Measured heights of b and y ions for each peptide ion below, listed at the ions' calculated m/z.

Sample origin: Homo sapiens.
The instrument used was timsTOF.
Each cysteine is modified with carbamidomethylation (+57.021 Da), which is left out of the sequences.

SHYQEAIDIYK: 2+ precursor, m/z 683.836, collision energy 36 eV
Peak: 310.18 / 100 [y(2)]
Peak: 388.16 / 84 [b(3)]
Peak: 722.41 / 71 [y(6)]
Peak: 851.45 / 68 [y(7)]
Peak: 716.30 / 62 [b(6)]
Peak: 829.38 / 57 [b(7)]
Peak: 645.26 / 53 [b(5)]
Peak: 423.26 / 51 [y(3)]
Peak: 651.37 / 49 [y(5)]
Peak: 538.29 / 39 [y(4)]
Peak: 1142.57 / 36 [y(9)]
Peak: 979.51 / 34 [y(8)]
Peak: 1057.49 / 33 [b(9)]
Peak: 944.41 / 25 [b(8)]

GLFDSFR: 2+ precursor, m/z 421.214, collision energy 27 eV
Peak: 671.31 / 100 [y(5)]
Peak: 524.25 / 52 [y(4)]
Peak: 409.22 / 48 [y(3)]
Peak: 322.19 / 20 [y(2)]
Peak: 784.40 / 17 [y(6)]

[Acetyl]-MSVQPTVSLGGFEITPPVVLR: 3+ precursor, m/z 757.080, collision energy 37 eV
Peak: 781.49 / 100 [y(7)]
Peak: 680.45 / 92 [y(6)]
Peak: 292.20 / 85 [y(5)^2+]
Peak: 340.73 / 66 [y(6)^2+]
Peak: 583.39 / 56 [y(5)]
Peak: 486.34 / 55 [y(4)]
Peak: 894.58 / 50 [y(8)]
Peak: 891.51 / 49 [y(17)^2+]
Peak: 1023.62 / 25 [y(9)]
Peak: 1484.85 / 6 [y(14)]

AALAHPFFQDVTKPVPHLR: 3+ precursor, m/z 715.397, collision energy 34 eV
Peak: 718.44 / 100 [y(6)]
Peak: 840.96 / 55 [y(14)^2+]
Peak: 549.77 / 52 [b(10)^2+]
Peak: 474.29 / 45 [y(8)^2+]
Peak: 945.01 / 40 [y(16)^2+]
Peak: 718.90 / 31 [y(12)^2+]
Peak: 762.40 / 30 [b(14)^2+]
Peak: 649.83 / 26 [b(12)^2+]
Peak: 855.45 / 26 [b(8)]
Peak: 909.49 / 26 [y(15)^2+]
Peak: 645.37 / 25 [y(11)^2+]
Peak: 359.72 / 25 [y(6)^2+]
Peak: 792.44 / 23 [y(13)^2+]
Peak: 423.77 / 22 [y(7)^2+]
Peak: 522.31 / 21 [y(4)]
Peak: 846.53 / 21 [y(7)]
Peak: 523.83 / 21 [y(9)^2+]
Peak: 947.58 / 20 [y(8)]
Peak: 1098.54 / 19 [b(10)]
Peak: 464.26 / 19 [b(5)]
Peak: 985.54 / 19 [b(18)^2+]
Peak: 1046.65 / 18 [y(9)]
Peak: 1161.67 / 18 [y(10)]
Peak: 561.31 / 17 [b(6)]
Peak: 327.20 / 15 [b(4)]
Peak: 256.17 / 15 [b(3)]
Peak: 983.51 / 15 [b(9)]
Peak: 1037.07 / 15 [y(18)^2+]
Peak: 354.70 / 14 [b(7)^2+]
Peak: 621.38 / 13 [y(5)]
Peak: 1298.65 / 10 [b(12)]
Peak: 1197.61 / 10 [b(11)]
Peak: 708.38 / 3 [b(7)]

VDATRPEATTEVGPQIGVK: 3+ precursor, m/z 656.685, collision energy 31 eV
Peak: 586.28 / 100 [b(11)^2+]
Peak: 797.49 / 83 [y(8)]
Peak: 286.14 / 74 [b(3)]
Peak: 463.77 / 72 [y(9)^2+]
Peak: 861.94 / 65 [b(17)^2+]
Peak: 698.42 / 61 [y(7)]
Peak: 641.40 / 58 [y(6)]
Peak: 791.43 / 56 [y(15)^2+]
Peak: 934.99 / 53 [y(18)^2+]
Peak: 840.42 / 53 [b(8)]
Peak: 303.20 / 49 [y(3)]
Peak: 877.48 / 47 [y(17)^2+]
Peak: 321.20 / 47 [y(6)^2+]
Peak: 841.96 / 47 [y(16)^2+]
Peak: 543.29 / 46 [b(5)]
Peak: 1171.56 / 45 [b(11)]
Peak: 941.47 / 41 [b(9)]
Peak: 1327.65 / 41 [b(13)]
Peak: 416.29 / 41 [y(4)]
Peak: 521.76 / 41 [b(10)^2+]
Peak: 1042.52 / 38 [b(10)]
Peak: 769.38 / 36 [b(7)]
Peak: 1027.58 / 31 [y(10)]
Peak: 926.53 / 18 [y(9)]
Peak: 399.25 / 17 [y(8)^2+]
Peak: 1128.63 / 7 [y(11)]

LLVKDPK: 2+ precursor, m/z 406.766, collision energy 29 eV
Peak: 359.19 / 100 [y(3)]
Peak: 487.29 / 33 [y(4)]
Peak: 244.17 / 28 [y(2)]
Peak: 454.34 / 15 [b(4)]
Peak: 227.18 / 14 [b(2)]
Peak: 586.36 / 10 [y(5)]
Peak: 666.42 / 2 [b(6)]

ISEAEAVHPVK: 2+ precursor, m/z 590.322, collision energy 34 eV
Peak: 779.44 / 100 [y(7)]
Peak: 330.17 / 98 [b(3)]
Peak: 650.40 / 90 [y(6)]
Peak: 343.23 / 77 [y(3)]
Peak: 401.20 / 72 [b(4)]
Peak: 850.48 / 67 [y(8)]
Peak: 1066.55 / 66 [y(10)]
Peak: 480.29 / 53 [y(4)]
Peak: 579.36 / 45 [y(5)]
Peak: 979.52 / 8 [y(9)]

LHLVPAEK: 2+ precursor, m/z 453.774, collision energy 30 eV
Peak: 251.15 / 100 [b(2)]
Peak: 543.31 / 73 [y(5)]
Peak: 656.40 / 27 [y(6)]
Peak: 364.23 / 24 [b(3)]
Peak: 347.19 / 22 [y(3)]
Peak: 444.25 / 7 [y(4)]

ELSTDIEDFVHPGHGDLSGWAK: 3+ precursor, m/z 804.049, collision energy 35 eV
Peak: 546.24 / 100 [b(5)]
Peak: 243.13 / 71 [b(2)]
Peak: 932.95 / 62 [y(17)^2+]
Peak: 876.41 / 59 [y(16)^2+]
Peak: 990.47 / 57 [y(18)^2+]
Peak: 833.42 / 52 [y(8)]
Peak: 754.38 / 50 [y(14)^2+]
Peak: 811.89 / 50 [y(15)^2+]
Peak: 631.31 / 48 [y(12)^2+]
Peak: 1040.99 / 48 [y(19)^2+]
Peak: 1084.51 / 48 [y(20)^2+]
Peak: 680.84 / 46 [y(13)^2+]
Peak: 562.78 / 45 [y(11)^2+]
Peak: 661.37 / 41 [y(6)]
Peak: 1124.55 / 37 [y(11)]
Peak: 330.17 / 36 [b(3)]
Peak: 1286.59 / 34 [b(11)]
Peak: 548.28 / 33 [y(5)]
Peak: 659.32 / 29 [b(6)]
Peak: 903.39 / 7 [b(8)]
Peak: 789.37 / 6 [b(14)^2+]

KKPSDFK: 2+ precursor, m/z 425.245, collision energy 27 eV
Peak: 593.29 / 100 [y(5)]
Peak: 496.24 / 64 [y(4)]
Peak: 721.39 / 63 [y(6)]
Peak: 294.18 / 49 [y(2)]
Peak: 556.31 / 49 [b(5)]
Peak: 703.38 / 49 [b(6)]
Peak: 409.21 / 25 [y(3)]

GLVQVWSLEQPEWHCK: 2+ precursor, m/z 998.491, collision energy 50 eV
Peak: 630.28 / 100 [y(4)]
Peak: 497.31 / 86 [b(5)]
Peak: 270.18 / 83 [b(3)]
Peak: 770.42 / 79 [b(7)]
Peak: 307.14 / 78 [y(2)]
Peak: 883.50 / 74 [b(8)]
Peak: 1226.56 / 57 [y(9)]
Peak: 398.24 / 37 [b(4)]
Peak: 856.38 / 12 [y(6)]
Peak: 1598.74 / 10 [y(12)]

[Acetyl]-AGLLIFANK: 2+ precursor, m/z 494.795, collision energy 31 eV
Peak: 592.35 / 100 [y(5)]
Peak: 332.19 / 83 [y(3)]
Peak: 261.16 / 73 [y(2)]
Peak: 818.51 / 44 [y(7)]
Peak: 705.43 / 41 [y(6)]
Peak: 479.26 / 23 [y(4)]

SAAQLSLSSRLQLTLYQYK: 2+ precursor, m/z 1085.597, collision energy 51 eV
Peak: 758.40 / 100 [b(8)]
Peak: 1114.62 / 58 [b(11)]
Peak: 1456.81 / 46 [b(14)]
Peak: 601.30 / 43 [y(4)]
Peak: 714.38 / 41 [y(5)]
Peak: 1355.76 / 39 [b(13)]
Peak: 815.43 / 34 [y(6)]

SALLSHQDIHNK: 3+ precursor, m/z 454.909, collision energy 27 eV
Peak: 398.21 / 100 [y(3)]
Peak: 489.74 / 99 [y(8)^2+]
Peak: 446.23 / 84 [y(7)^2+]
Peak: 546.28 / 81 [y(9)^2+]
Peak: 483.26 / 74 [b(9)^2+]
Peak: 626.33 / 68 [y(5)]
Peak: 1091.56 / 64 [y(9)]
Peak: 272.16 / 52 [b(3)]
Peak: 602.83 / 51 [y(10)^2+]
Peak: 261.16 / 49 [y(2)]
Peak: 891.44 / 48 [y(7)]
Peak: 978.48 / 40 [y(8)]
Peak: 754.38 / 23 [y(6)]
Peak: 511.30 / 19 [y(4)]
Peak: 609.34 / 8 [b(6)]